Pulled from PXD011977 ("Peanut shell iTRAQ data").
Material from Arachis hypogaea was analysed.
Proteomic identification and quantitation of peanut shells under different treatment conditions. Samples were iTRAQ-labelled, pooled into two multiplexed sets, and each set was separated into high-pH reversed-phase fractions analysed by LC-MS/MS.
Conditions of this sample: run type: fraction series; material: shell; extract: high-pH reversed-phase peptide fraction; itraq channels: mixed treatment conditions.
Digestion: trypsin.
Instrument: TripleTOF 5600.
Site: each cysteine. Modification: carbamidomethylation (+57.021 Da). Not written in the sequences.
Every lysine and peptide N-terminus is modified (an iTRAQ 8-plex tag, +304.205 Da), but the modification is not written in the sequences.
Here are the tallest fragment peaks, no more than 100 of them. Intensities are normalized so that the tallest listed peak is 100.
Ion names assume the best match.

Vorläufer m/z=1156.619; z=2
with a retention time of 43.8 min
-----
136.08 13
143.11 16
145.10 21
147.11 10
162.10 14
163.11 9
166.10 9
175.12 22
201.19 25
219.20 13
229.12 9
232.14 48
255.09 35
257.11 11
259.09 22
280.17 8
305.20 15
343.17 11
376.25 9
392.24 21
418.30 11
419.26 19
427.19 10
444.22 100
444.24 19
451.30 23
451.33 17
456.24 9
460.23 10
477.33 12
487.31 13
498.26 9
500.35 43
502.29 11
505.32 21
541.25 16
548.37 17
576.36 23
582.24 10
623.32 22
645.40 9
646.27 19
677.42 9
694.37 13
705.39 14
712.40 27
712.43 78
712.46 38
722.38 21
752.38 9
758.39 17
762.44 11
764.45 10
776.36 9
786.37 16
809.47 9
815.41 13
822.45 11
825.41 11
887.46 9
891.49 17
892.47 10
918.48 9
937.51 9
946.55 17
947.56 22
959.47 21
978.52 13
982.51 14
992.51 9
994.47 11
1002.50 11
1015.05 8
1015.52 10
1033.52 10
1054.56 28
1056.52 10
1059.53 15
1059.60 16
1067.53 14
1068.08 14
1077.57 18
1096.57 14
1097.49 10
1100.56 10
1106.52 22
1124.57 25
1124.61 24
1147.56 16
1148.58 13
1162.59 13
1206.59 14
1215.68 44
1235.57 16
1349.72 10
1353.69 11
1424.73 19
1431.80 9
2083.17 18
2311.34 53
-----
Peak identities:
y1: 175.12
y4: 500.35
y6: 712.43
y11: 1215.68
b1: 419.26
b3: 623.32
b4: 786.37
b6: 982.51
b2-CH4SO: 502.29
b4-CH4SO: 722.38
b7-CH4SO: 1033.52
Imm-Y: 136.08
Call: NM(ox)GYPVDGLAFDPDLVIR
Estimated probability: 0.90
Mods: oxidation on M2
Molecular formula: C97[13C]7H162N25[15N]O31S
Calculated mass: 2311.1825 Da
Source protein: 5'-nucleotidase domain-containing protein (Ahy_A01g000554, A0A445EKR7)
Protein's organism: Arachis hypogaea
Order not fixed by the main ion series: M2-G3, P5-V6, G8-D12, P13-D14, L15-I17